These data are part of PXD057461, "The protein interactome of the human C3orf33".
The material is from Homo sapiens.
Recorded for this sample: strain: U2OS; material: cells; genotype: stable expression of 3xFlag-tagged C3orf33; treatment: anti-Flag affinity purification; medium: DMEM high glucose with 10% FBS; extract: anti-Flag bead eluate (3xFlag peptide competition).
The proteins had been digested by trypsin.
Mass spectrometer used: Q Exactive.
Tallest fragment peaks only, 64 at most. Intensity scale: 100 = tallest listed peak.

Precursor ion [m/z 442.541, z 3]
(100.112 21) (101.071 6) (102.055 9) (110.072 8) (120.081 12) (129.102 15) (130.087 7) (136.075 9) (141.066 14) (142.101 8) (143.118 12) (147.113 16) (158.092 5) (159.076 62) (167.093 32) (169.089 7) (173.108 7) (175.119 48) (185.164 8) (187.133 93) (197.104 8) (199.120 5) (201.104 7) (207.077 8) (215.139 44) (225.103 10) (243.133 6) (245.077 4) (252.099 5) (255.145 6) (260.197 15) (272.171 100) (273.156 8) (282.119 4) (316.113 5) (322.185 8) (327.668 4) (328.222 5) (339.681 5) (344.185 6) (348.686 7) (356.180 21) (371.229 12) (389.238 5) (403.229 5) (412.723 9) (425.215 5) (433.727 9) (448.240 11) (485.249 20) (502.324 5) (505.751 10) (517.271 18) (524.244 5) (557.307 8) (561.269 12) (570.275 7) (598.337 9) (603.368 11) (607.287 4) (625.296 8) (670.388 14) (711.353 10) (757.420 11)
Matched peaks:
y1 175.119
y3 403.229
y4 517.271
y5 711.353
y5^2 356.180
y6^2 412.723
y7^2 448.240
y8^2 505.751
y9^2 570.275
b3 316.113
y1-NH3 158.092
y9-H2O^2 561.269
a2 159.076
imm. E 102.055
imm. H 110.072
Proposed peptide: DAEDALH(cam)NLDR
Assignment confidence: probable, 90%
Theoretical neutral mass: 1324.6008 Da
Matched intensity: 27%
Bonds covered: 8 of 10
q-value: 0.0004
Observed mass: 1324.601 Da
Order not fixed by the main ion series: D1-A2, L9-D10